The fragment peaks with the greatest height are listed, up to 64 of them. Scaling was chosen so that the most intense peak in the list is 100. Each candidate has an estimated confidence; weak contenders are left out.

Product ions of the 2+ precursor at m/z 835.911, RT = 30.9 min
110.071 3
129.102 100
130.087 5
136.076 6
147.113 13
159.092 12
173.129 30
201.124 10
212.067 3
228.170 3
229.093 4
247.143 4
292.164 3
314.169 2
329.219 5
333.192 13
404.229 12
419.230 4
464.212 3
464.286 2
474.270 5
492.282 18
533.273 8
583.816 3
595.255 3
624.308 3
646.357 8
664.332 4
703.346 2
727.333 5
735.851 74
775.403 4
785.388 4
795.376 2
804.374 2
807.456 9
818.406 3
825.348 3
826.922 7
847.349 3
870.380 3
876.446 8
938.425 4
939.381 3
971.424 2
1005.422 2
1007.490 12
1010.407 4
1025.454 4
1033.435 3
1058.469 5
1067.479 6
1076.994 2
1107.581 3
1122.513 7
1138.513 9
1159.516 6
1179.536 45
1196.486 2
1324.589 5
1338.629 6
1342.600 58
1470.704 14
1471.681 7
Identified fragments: [(129.102, "y1-H2O"), (130.087, "y1-NH3"), (136.076, "immonium Y"), (147.113, "y1"), (159.092, "immonium W"), (173.129, "a2"), (201.124, "b2"), (228.170, "internal VK"), (292.164, "internal KY"), (314.169, "internal LEA"), (329.219, "b3"), (333.192, "y2"), (404.229, "y3"), (464.212, "internal KYGD"), (464.286, "a4"), (474.270, "b4-H2O"), (492.282, "b4"), (533.273, "y4"), (646.357, "y5"), (664.332, "b6"), (727.333, "y12-NH3^2"), (735.851, "y12^2"), (775.403, "y6"), (785.388, "y13^2"), (795.376, "b7"), (876.446, "y7"), (1007.490, "y8"), (1025.454, "b9"), (1122.513, "y9"), (1179.536, "y10"), (1324.589, "y11-H2O"), (1338.629, "b12"), (1342.600, "y11"), (1470.704, "y12")]
Plausible peptides: {"TVKYGDMTELEAWK": 0.99}
Modified residues: none
Theoretical neutral mass: 1669.8022 Da
Backbone bonds with an ion: 13 of 13
Taxon: Cellulophaga lytica
Stretches of unproven order: none

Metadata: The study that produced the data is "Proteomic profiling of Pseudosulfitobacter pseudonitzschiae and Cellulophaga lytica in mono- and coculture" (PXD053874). The study's record names Cellulophaga lytica and Pseudosulfitobacter pseudonitzschiae. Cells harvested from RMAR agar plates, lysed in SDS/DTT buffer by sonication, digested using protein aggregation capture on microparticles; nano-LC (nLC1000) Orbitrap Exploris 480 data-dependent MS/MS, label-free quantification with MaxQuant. Sample details: material: cells from agar colonies; medium: RMAR agar (1.2% agar). The digestion used trypsin. Fragment spectra were generated by HCD and measured on Orbitrap Exploris 480.